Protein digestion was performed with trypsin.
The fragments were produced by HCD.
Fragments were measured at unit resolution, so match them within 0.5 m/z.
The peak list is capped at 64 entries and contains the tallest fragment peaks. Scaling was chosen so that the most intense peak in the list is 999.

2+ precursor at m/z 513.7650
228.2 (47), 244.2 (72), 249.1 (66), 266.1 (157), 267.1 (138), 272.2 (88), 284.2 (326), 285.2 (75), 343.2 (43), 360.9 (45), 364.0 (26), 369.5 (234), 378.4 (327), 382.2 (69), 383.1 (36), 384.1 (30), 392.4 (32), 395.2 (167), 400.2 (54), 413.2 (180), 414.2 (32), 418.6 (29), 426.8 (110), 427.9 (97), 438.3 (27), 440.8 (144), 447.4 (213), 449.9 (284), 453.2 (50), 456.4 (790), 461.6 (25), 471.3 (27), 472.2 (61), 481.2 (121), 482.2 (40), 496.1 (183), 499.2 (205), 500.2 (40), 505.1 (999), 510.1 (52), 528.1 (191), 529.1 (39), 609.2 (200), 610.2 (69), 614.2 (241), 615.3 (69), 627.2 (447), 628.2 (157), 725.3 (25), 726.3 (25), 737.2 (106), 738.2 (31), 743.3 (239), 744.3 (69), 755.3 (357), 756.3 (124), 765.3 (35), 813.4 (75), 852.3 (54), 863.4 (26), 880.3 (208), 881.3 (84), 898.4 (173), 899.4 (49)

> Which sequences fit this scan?
DGVKVDEHK, 0.99

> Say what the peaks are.
a3 244.2 | y2-H2O 266.1 | b3 272.2 | y2 284.2 | y6²⁺ 378.4 | b4-H2O 382.2 | y3-H2O 395.2 | b4 400.2 | y3 413.2 | y3 M+1 414.2 | b8²⁺ 440.8 | y8²⁺ 456.4 | a5 471.3 | b5-H2O 481.2 | b5 499.2 | b5 M+1 500.2 | precursor-H2O²⁺ 505.1 | y4-H2O 510.1 | y4 528.1 | y4 M+1 529.1 | y5-H2O 609.2 | b6 614.2 | b6 M+1 615.3 | y5 627.2 | y5 M+1 628.2 | b7-H2O 725.3 | b7 743.3 | b7 M+1 744.3 | y6 755.3 | y6 M+1 756.3 | a8 852.3 | b8-NH3 863.4 | b8 880.3 | b8 M+1 881.3